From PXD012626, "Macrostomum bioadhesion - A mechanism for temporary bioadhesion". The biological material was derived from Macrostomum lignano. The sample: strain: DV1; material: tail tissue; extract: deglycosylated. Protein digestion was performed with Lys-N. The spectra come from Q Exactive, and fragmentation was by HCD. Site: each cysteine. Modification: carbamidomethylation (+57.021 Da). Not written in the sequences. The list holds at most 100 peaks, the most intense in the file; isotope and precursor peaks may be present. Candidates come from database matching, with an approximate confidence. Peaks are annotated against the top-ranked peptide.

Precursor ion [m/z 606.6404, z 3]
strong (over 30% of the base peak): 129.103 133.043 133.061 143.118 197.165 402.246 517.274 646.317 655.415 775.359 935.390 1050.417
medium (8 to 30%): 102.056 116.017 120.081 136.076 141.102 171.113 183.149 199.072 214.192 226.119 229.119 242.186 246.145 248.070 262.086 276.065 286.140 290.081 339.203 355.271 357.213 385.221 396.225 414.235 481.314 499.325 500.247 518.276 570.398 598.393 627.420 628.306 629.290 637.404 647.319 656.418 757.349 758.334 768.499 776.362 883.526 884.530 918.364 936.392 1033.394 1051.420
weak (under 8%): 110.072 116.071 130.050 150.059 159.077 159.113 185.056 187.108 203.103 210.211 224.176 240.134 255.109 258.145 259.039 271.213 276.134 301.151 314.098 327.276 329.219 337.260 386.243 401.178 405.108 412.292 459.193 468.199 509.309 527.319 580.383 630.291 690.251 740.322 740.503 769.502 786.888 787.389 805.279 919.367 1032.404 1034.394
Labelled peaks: 133.061 [y1 +N], 246.145 [y2 +L], 402.246 [y3 +R], 517.274 [y4 +D], 646.317 [y5 +E], 775.359 [y6 +E], 935.390 [y7 +C], 468.199 [y7^2], 1050.417 [y8 +D], 242.186 [b2 +KI], 355.271 [b3 +L], 412.292 [b4 +G], 499.325 [b5 +S], 598.393 [b6 +V], 655.415 [b7 +G], 768.499 [b8 +I], 883.526 [b9 +D], 786.888 [b14^2], 229.119 [y2-NH3], 385.221 [y3-NH3], 500.247 [y4-NH3], 628.306 [y5-H2O], 629.290 [y5-NH3], 757.349 [y6-H2O], 758.334 [y6-NH3], 918.364 [y7-NH3], 459.193 [y7-H2O^2], 1032.404 [y8-H2O], 1033.394 [y8-NH3], 224.176 [b2-H2O], 337.260 [b3-H2O], 481.314 [b5-H2O], 580.383 [b6-H2O], 637.404 [b7-H2O], 214.192 [a2], 327.276 [a3], 570.398 [a6], 627.420 [a7], 740.503 [a8], 143.118 [LG-CO internal], 159.113 [SV-CO internal], 171.113 [LG internal], 187.108 [SV internal], 240.134 [LGS-H2O internal], 248.070 [DC-CO internal], 258.145 [LGS internal], 262.086 [CE-CO internal], 276.065 [DC internal], 286.140 [GID internal], 290.081 [CE internal], 301.151 [GSVG internal], 357.213 [LGSV internal], 401.178 [EDR internal], 405.108 [DCE internal], 102.056 [immonium E], 133.043 [immonium C(cam)], 518.276 [y4 isotope], 630.291 [y5-NH3 isotope], 647.319 [y5 isotope], 656.418 [b7 isotope], 769.502 [b8 isotope], 776.362 [y6 isotope], 787.389 [b14^2 isotope], 884.530 [b9 isotope], 919.367 [y7-NH3 isotope], 936.392 [y7 isotope], 1034.394 [y8-NH3 isotope], 1051.420 [y8 isotope]
Top candidate: KILGSVGIDCEEDRLN
Est. probability: 99%
Calculated mass: 1816.8989 Da
Precursor mass error: +0.3 ppm
Intensity explained: 77%
Bonds covered: 14 of 15
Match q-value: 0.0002
Neutral mass: 1816.899 Da
Order not fixed by the main ion series: K1-I2